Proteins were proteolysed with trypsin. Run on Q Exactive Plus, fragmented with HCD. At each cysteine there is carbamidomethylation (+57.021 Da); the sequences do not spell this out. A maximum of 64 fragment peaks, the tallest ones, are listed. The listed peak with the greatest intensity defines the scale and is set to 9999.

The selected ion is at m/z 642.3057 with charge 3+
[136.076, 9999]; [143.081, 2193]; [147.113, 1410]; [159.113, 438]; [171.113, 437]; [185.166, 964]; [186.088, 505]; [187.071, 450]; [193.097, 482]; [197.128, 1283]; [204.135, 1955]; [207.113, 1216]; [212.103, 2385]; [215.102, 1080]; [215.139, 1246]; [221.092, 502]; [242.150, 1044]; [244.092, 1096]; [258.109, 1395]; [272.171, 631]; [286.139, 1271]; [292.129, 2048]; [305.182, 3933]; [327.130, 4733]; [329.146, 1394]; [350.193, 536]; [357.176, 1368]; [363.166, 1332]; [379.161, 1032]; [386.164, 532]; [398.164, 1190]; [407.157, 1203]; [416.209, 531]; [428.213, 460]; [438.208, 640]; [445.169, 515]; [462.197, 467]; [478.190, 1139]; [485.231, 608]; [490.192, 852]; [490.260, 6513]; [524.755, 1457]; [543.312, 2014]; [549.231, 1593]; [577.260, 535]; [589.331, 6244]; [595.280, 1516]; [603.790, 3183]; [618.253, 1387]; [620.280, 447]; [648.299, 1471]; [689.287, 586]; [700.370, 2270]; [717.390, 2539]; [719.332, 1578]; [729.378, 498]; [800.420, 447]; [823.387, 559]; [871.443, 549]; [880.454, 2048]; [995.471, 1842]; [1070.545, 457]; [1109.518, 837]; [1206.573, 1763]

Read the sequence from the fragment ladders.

The precursor sits at m/z 642.3057 with charge 3+, so the neutral mass is 1923.895 Da.

y series | from C-terminus | start H2O + H+ (19.018):
y1 147.113: +128.095 = K
y2 204.135: +57.022 = G
y3 305.182: +101.047 = T
y5 490.260: +185.078 = perhaps A + N, or G + Q (order unknown)
y6 589.331: +99.071 = V
y7 717.390: +128.059 = Q
y8 880.454: +163.064 = Y
y9 995.471: +115.017 = D
y10 1109.518: +114.047 = N
y11 1206.573: +97.055 = P
Intact peptide (MH+) less the final y ion: 718.33 = a gap, left open

Reading from the N-terminal end, the b series starts at a proton (1.007):
b2 143.081: +142.074 = possibly A + A
b3 242.150: +99.069 = V
b4 357.176: +115.026 = D
b5 428.213: +71.037 = A
b6 485.231: +57.018 = G
b7 648.299: +163.068 = Y
b8 719.332: +71.033 = A

Putting the steps together: {142.074}VDAGYAPNDYQV{185.078}TGK. This is not a full sequence.

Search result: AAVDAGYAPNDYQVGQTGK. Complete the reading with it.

142.074: AA, 142.074 by calculation
185.078: GQ, 185.080 by calculation
Total: 1923.896 Da calculated, 1923.895 Da from the precursor.

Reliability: very high, 99%
Peaks accounted for: y1 at 147.113 | y2 at 204.135 | y3 at 305.182 | y5 at 490.260 | y6 at 589.331 | y7 at 717.390 | y8 at 880.454 | y9 at 995.471 | y10 at 1109.518 | y11 at 1206.573 | y11(2+) at 603.790 | b2 at 143.081 | b3 at 242.150 | b4 at 357.176 | b5 at 428.213 | b6 at 485.231 | b7 at 648.299 | b8 at 719.332 | y4-NH3 at 416.209 | y7-NH3 at 700.370 | y7-H2O(2+) at 350.193 | y11-NH3(2+) at 595.280 | internal-AV at 171.113 | internal-GQ at 186.088 | internal-DA at 187.071 | internal-GY-CO at 193.097 | internal-PN at 212.103 | internal-VD at 215.102 | internal-GY at 221.092 | internal-DAG at 244.092 | internal-AVD at 286.139 | internal-YQ at 292.129 | internal-PND at 327.130 | internal-AGYA at 363.166 | internal-APND at 398.164 | internal-DYQ at 407.157 | internal-PNDY at 490.192 | internal-PNDYQ at 618.253 | immonium Y at 136.076